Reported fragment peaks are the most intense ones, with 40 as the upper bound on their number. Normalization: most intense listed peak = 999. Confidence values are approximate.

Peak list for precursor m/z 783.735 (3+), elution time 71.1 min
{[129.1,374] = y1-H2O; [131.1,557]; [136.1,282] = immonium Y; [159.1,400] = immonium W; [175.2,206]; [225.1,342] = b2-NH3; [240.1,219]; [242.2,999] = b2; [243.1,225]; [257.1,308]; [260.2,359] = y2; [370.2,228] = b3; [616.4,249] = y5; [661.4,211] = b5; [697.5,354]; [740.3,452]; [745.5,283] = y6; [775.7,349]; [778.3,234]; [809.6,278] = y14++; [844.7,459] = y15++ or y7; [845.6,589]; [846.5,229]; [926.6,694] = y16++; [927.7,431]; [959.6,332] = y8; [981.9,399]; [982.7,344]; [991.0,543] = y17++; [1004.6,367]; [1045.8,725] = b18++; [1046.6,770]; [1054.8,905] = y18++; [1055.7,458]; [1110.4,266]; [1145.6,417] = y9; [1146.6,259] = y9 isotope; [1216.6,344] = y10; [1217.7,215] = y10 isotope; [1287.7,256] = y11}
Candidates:
1. LQQQYASDKAAWDVEWAVLK (0.99)
Chemical formula: C108H161N27O32
Calculated mass: 2348.1801 Da
Intensity explained: 58%
From protein: Microtubule cross-linking factor 1 (Mtcl1, Q3UHU5)
Location: 1155-1174
Stretches of unproven order: L1-Q2, S7-K9, D13-V14, W16-V18, L19-K20

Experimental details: The sample was taken from Mus musculus. Sample conditions: strain: TX1072 female embryonic stem cell line or derived clone; material: embryonic stem cell nuclear extract; extract: anti-FLAG immunoprecipitation, on-bead digest. Digested with trypsin. Fragmentation: HCD; instrument: Orbitrap Fusion. Low-resolution MS/MS; allow 0.5 m/z on fragment masses.